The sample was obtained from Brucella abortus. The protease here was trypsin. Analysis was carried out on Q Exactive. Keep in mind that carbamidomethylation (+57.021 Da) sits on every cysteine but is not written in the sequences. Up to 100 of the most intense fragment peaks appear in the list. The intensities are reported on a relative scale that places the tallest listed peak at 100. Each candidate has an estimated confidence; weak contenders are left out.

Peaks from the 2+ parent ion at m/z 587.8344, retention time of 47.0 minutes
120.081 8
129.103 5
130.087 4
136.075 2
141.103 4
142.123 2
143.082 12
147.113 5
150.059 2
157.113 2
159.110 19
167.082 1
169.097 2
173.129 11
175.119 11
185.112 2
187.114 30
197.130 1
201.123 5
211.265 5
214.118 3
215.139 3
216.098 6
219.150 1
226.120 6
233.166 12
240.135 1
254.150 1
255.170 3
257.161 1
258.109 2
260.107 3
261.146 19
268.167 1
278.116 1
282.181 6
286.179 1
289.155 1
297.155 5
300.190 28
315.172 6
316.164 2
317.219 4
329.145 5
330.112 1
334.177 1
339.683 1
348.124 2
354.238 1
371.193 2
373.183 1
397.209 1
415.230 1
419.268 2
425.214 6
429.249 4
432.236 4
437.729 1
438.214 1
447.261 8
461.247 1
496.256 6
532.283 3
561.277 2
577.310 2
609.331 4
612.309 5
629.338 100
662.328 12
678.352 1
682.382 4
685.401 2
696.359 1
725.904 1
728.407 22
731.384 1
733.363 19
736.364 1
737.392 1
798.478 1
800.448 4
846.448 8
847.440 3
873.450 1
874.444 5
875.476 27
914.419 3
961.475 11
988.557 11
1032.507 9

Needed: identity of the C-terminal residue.
The residue is arginine (R).

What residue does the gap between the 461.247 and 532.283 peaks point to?
The peaks are 71.036 apart, matching alanine (A) with residue mass 71.037.

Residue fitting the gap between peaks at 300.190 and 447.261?
Subtraction gives 147.071, which matches the residue mass of phenylalanine (F) (147.068).

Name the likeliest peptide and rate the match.
* SVLFVPAANTR (confidence 99%)

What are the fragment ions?
175.119 (y1); 461.247 (y4); 532.283 (y5); 629.338 (y6); 315.172 (y6++); 728.407 (y7); 875.476 (y8); 988.557 (y9); 300.190 (b3); 447.261 (b4); 373.183 (y3-NH3); 612.309 (y6-NH3); 169.097 (b2-H2O); 282.181 (b3-H2O); 429.249 (b4-H2O); 159.110 (a2); 419.268 (a4); 197.130 (internal VP); 216.098 (internal NT); 240.135 (internal PAA); 268.167 (internal VPA); 120.081 (imm. F)
Probably mixed in: AAADLATEWAR (2+, m/z 587.80): 143.082 (b2); 214.118 (b3); 329.145 (b4); 432.236 (y3); 561.277 (y4); 662.328 (y5); 733.363 (y6); 846.448 (y7); 961.475 (y8); 1032.507 (y9)